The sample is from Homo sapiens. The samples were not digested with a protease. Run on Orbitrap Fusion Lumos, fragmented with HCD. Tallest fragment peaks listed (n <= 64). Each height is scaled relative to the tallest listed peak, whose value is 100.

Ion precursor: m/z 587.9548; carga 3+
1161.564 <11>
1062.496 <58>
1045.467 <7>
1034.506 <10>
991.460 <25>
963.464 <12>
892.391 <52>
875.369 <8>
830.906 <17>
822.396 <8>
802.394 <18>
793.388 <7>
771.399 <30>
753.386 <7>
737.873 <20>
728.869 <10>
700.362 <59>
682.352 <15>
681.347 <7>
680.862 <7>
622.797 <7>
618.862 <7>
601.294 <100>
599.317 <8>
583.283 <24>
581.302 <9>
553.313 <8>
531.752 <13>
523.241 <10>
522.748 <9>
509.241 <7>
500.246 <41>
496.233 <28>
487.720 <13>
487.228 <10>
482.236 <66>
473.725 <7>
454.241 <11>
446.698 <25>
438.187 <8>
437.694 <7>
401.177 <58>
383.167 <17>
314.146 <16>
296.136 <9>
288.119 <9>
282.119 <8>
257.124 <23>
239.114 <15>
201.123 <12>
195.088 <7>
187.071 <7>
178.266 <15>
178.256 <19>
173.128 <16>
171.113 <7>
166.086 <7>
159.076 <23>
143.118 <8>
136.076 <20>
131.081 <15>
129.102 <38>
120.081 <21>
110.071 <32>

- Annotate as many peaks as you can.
  110.071 -> immonium H; 131.081 -> a(2); 136.076 -> immonium Y; 143.118 -> internal VA-CO; 159.076 -> b(2); 171.113 -> internal VA; 173.128 -> internal VT-CO; 187.071 -> internal GE; 195.088 -> internal GH; 201.123 -> internal VT; 239.114 -> y(2)-H2O; 257.124 -> y(2); 282.119 -> internal SGH; 288.119 -> b(3); 296.136 -> y(3)-H2O; 314.146 -> y(3); 383.167 -> y(4)-H2O; 401.177 -> y(4); 437.694 -> b(8)-H2O²⁺; 438.187 -> b(8)-NH3²⁺; 446.698 -> b(8)²⁺; 482.236 -> y(5)-H2O; 487.228 -> b(9)-H2O²⁺; 487.720 -> b(9)-NH3²⁺; 496.233 -> b(9)²⁺; 500.246 -> y(5); 522.748 -> b(10)-H2O²⁺; 523.241 -> b(10)-NH3²⁺; 531.752 -> b(10)²⁺; 583.283 -> y(6)-H2O; 599.317 -> y(12)²⁺; 601.294 -> y(6); 681.347 -> b(13)²⁺; 682.352 -> y(7)-H2O; 700.362 -> y(7); 728.869 -> y(14)-H2O²⁺; 737.873 -> y(14)²⁺; 753.386 -> y(8)-H2O; 771.399 -> y(8); 793.388 -> y(15)-H2O²⁺; 802.394 -> y(15)²⁺; 822.396 -> y(16)-NH3²⁺; 830.906 -> y(16)²⁺; 875.369 -> b(8)-NH3; 892.391 -> b(8); 963.464 -> a(9); 991.460 -> b(9); 1034.506 -> a(10); 1045.467 -> b(10)-NH3; 1062.496 -> b(10); 1161.564 -> b(11)

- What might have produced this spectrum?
  TGENYRGNVAVTVSGHT - 99%